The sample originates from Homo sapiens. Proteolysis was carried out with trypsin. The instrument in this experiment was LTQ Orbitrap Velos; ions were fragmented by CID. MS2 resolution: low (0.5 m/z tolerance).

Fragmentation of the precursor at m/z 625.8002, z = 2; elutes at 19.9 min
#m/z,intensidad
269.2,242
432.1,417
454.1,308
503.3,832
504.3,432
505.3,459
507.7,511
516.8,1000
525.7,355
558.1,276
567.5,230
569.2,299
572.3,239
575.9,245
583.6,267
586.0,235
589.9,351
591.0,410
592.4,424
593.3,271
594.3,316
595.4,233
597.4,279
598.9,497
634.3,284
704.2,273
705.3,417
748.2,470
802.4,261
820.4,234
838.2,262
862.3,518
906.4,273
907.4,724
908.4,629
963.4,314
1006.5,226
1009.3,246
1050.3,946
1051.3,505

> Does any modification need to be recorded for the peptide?
Yes - a heavy SILAC label on K11.

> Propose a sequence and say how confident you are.
VTSTNNMAYNK[Label:13C(6)15N(2)]
Confidence: secure, 99%

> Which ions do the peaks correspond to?
y2 269.2 | y3 432.1 | y4 or b5 503.3 | y9^2+ 525.7 | y5 634.3 | y6 or b7 748.2 | y7 862.3 | y8 963.4 | y9 1050.3 | y9 isotope 1051.3